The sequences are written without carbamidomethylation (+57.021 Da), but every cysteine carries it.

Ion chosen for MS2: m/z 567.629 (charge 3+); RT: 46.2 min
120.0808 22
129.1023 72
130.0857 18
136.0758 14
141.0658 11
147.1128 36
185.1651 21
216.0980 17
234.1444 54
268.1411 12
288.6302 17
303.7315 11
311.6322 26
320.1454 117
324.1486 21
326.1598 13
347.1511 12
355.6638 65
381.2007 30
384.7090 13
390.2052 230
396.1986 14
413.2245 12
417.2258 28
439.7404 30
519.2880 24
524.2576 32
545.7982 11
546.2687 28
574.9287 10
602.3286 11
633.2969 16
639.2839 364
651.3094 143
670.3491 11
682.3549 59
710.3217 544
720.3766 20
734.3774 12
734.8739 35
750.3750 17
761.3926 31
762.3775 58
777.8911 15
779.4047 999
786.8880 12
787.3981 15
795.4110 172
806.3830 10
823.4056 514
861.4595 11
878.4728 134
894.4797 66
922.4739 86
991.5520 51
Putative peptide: (-17.03)-QRAGQDALVPYRESK 0.99
Mods: cyclisation to pyroglutamate on the N-terminus
Bonds covered: 11 of 14
From protein: Kinesin-like protein KIF20B isoform X1 (LOC113499871, A0A7E5W7P1)
Position in protein: 388-402
Observed mass: 1699.865 Da
Residues the ladder does not order: Q1-R2, A3-G4, R12-E13
Peak assignments:
147.11 y1
234.14 y2
519.29 y4
682.35 y5
779.40 y6
390.21 y6^2
878.47 y7
439.74 y7^2
991.55 y8
268.14 b2
396.20 b4
524.26 b5
639.28 b6
320.15 b6^2
710.32 b7
355.66 b7^2
823.41 b8
922.47 b9
734.38 b13^2
777.89 b14^2
129.10 y1-H2O
130.09 y1-NH3
761.39 y6-H2O
762.38 y6-NH3
381.20 y6-H2O^2
311.63 b6-NH3^2
347.15 b7-NH3^2
806.38 b8-NH3
795.41 a8
894.48 a9
413.22 internal-RAGQ
417.23 internal-PYR
546.27 internal-PYRE
633.30 internal-PYRES
136.08 imm. Y

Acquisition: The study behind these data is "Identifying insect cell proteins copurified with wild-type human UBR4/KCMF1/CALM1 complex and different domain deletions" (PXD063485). Sample: Trichoplusia ni. Recorded for this sample: strain: High Five cells; material: purified recombinant human UBR4/KCMF1/CALM1 complex with copurified insect proteins; extract: HisTrap affinity and size-exclusion purification. Peptides were generated by digestion with trypsin. The measurements used Orbitrap Exploris 480 as the mass spectrometer and HCD for fragmentation.